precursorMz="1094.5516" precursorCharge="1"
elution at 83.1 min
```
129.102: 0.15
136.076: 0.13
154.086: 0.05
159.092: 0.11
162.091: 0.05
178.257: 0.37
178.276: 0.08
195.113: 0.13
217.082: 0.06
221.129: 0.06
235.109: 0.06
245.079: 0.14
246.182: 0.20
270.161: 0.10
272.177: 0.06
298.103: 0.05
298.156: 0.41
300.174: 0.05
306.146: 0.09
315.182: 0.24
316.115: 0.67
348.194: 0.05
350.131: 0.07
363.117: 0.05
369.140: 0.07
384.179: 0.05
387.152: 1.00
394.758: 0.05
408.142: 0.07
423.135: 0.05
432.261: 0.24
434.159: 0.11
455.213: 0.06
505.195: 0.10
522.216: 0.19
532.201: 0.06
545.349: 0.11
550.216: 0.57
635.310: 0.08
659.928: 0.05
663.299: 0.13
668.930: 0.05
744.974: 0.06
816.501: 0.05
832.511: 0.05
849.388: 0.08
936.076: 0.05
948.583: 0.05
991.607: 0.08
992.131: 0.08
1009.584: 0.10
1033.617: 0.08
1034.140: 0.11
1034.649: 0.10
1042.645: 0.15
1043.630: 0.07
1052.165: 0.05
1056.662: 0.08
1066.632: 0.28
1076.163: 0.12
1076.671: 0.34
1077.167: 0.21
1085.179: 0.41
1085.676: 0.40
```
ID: DEAAYIWKV 99%
PTMs: none | Formula: C52H75N11O15 | Monoisotopic mass: 1093.5444 Da | Error: -0.1 ppm | Intensity explained: 40% | Backbone bonds with an ion: 6 of 8 | Measured neutral mass: 1093.544 Da | Stretches of unproven order: D1-E2, K8-V9
Fragment assignments:
```
129.102: 0.15 ?
136.076: 0.13 imm. Y
154.086: 0.05 ?
159.092: 0.11 imm. W
162.091: 0.05 ?
178.257: 0.37 ?
178.276: 0.08 ?
195.113: 0.13 ?
217.082: 0.06 a2
221.129: 0.06 ?
235.109: 0.06 ?
245.079: 0.14 b2
246.182: 0.20 y2
270.161: 0.10 ?
272.177: 0.06 ?
298.103: 0.05 ?
298.156: 0.41 ?
300.174: 0.05 ?
306.146: 0.09 int AAY
315.182: 0.24 ?
316.115: 0.67 b3
348.194: 0.05 int AYI
350.131: 0.07 ?
363.117: 0.05 ?
369.140: 0.07 b4-H2O
384.179: 0.05 ?
387.152: 1.00 b4
394.758: 0.05 ?
408.142: 0.07 ?
423.135: 0.05 ?
432.261: 0.24 y3
434.159: 0.11 ?
455.213: 0.06 ?
505.195: 0.10 ?
522.216: 0.19 ?
532.201: 0.06 b5-H2O
545.349: 0.11 y4
550.216: 0.57 b5
635.310: 0.08 a6
659.928: 0.05 ?
663.299: 0.13 b6
668.930: 0.05 ?
744.974: 0.06 ?
816.501: 0.05 ?
832.511: 0.05 ?
849.388: 0.08 b7
936.076: 0.05 ?
948.583: 0.05 ?
991.607: 0.08 ?
992.131: 0.08 ?
1009.584: 0.10 ?
1033.617: 0.08 ?
1034.140: 0.11 ?
1034.649: 0.10 ?
1042.645: 0.15 ?
1043.630: 0.07 ?
1052.165: 0.05 ?
1056.662: 0.08 ?
1066.632: 0.28 ?
1076.163: 0.12 ?
1076.671: 0.34 ?
1077.167: 0.21 ?
1085.179: 0.41 ?
1085.676: 0.40 ?
```

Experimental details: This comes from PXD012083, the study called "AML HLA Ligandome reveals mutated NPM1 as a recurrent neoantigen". Organism: Homo sapiens. The study profiles HLA class I and class II (HLA-DR) ligandomes of primary acute myeloid leukemia tumor samples and two AML cell lines to look for endogenous neoantigens from recurrent shared mutations such as NPM1. Thirteen patient PBMC samples were each measured three times with complementary acquisition methods on an Orbitrap Elite, and the cell lines were measured on a Fusion Lumos. Experimental condition: clinical group: acute myeloid leukemia; extract: HLA-bound peptides (immunoprecipitation). Digestion enzyme: none used. Fragmentation = HCD.